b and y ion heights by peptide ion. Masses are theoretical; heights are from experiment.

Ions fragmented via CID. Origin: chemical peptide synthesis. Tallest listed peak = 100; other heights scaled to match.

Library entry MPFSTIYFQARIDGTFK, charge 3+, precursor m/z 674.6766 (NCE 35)
[198.118,1] [y3^2+];
[229.101,3] [b2];
[284.142,1] [y5^2+];
[294.181,2] [y2];
[376.169,12] [b3];
[395.229,1] [y3];
[452.250,9] [y4];
[454.253,3] [y8^2+];
[463.201,3] [b4];
[518.283,7] [y9^2+];
[564.249,2] [b5];
[567.277,5] [y5];
[591.817,14] [y10^2+];
[680.361,1] [y6];
[728.376,3] [b12^2+];
[729.891,22] [y12^2+];
[780.414,30] [y13^2+];
[785.890,9] [b13^2+];
[814.401,5] [b14^2+];
[823.930,57] [y14^2+];
[836.462,1] [y7];
[840.396,5] [b7];
[864.924,3] [b15^2+];
[897.465,87] [y15^2+];
[907.500,1] [y8];
[938.459,4] [b16^2+];
[945.991,100] [y16^2+];
[987.464,1] [b8];
[1035.558,1] [y9];
[1115.523,1] [b9];
[1186.560,1] [b10];
[1342.661,2] [b11];
[1345.690,1] [y11];
[1458.774,1] [y12]

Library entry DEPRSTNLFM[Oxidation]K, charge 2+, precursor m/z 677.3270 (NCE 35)
[245.077,1] [b2];
[294.148,5] [y2];
[342.130,1] [b3];
[385.199,1] [y6^2+];
[400.680,1] [b7^2+];
[441.217,4] [y3];
[457.222,1] [b8^2+];
[498.231,2] [b4];
[506.766,1] [y8^2+];
[530.757,3] [b9^2+];
[554.301,5] [y4];
[555.292,100] [y9^2+];
[585.263,2] [b5];
[604.274,3] [b10^2+];
[619.814,57] [y10^2+];
[668.344,23] [y5];
[686.310,1] [b6];
[769.391,1] [y6];
[800.353,4] [b7];
[856.423,2] [y7];
[913.437,11] [b8];
[1012.524,1] [y8];
[1060.506,17] [b9];
[1109.577,2] [y9];
[1207.541,6] [b10];
[1238.620,1] [y10]

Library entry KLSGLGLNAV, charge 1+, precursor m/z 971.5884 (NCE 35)
[303.166,1] [y3];
[329.218,1] [b3];
[386.240,1] [b4];
[416.250,1] [y4];
[473.272,2] [y5];
[499.324,24] [b5];
[556.345,12] [b6];
[586.356,5] [y6];
[643.377,8] [y7];
[669.429,71] [b7];
[730.409,18] [y8];
[783.472,53] [b8];
[843.493,17] [y9];
[854.509,100] [b9]

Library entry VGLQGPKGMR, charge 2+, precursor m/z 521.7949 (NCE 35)
[157.097,1] [b2];
[175.119,6] [y1];
[270.181,8] [b3];
[294.668,2] [y5^2+];
[306.159,3] [y2];
[323.179,3] [y6^2+];
[363.181,19] [y3];
[369.219,1] [b8^2+];
[387.208,17] [y7^2+];
[398.240,10] [b4];
[434.739,2] [b9^2+];
[443.750,50] [y8^2+];
[455.261,8] [b5];
[472.261,81] [y9^2+];
[491.276,4] [y4];
[552.314,1] [b6];
[588.329,34] [y5];
[645.350,100] [y6];
[680.409,4] [b7];
[737.430,2] [b8];
[773.409,27] [y7];
[868.471,11] [b9];
[886.493,6] [y8];
[943.514,3] [y9]

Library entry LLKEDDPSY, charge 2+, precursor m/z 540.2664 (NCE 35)
[182.081,25] [y1];
[227.175,9] [b2];
[269.113,15] [y2];
[300.174,1] [b5^2+];
[355.270,43] [b3];
[366.166,25] [y3];
[406.213,4] [b7^2+];
[427.182,10] [y7^2+];
[449.729,52] [b8^2+];
[481.193,8] [y4];
[483.724,3] [y8^2+];
[484.313,100] [b4];
[596.220,32] [y5];
[599.340,10] [b5];
[714.367,30] [b6];
[725.262,20] [y6];
[811.420,11] [b7];
[853.357,38] [y7];
[898.452,41] [b8];
[966.441,3] [y8]